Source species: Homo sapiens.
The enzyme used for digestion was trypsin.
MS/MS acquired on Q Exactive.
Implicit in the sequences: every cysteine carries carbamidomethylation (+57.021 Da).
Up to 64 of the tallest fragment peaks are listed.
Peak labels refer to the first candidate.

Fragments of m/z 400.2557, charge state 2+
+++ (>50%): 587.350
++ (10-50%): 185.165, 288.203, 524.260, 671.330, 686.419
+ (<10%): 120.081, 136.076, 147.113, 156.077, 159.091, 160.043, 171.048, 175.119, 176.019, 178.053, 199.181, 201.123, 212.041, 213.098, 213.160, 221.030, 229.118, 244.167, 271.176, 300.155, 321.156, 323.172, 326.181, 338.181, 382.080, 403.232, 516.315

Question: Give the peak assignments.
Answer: 175.119 is y1 +R, 288.203 is y2 +L, 403.232 is y3 +D, 516.315 is y4 +L, 587.350 is y5 +A, 686.419 is y6 +V, 213.160 is b2 +IV, 271.176 is y2-NH3, 185.165 is a2, 201.123 is int. LD-CO, 229.118 is int. LD, 300.155 is int. ALD

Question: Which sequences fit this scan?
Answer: IVALDLR (99%)

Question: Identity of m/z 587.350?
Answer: m/z 587.350 is assigned as y5, that is, the last 5 residues (ALDLR), charge 1+.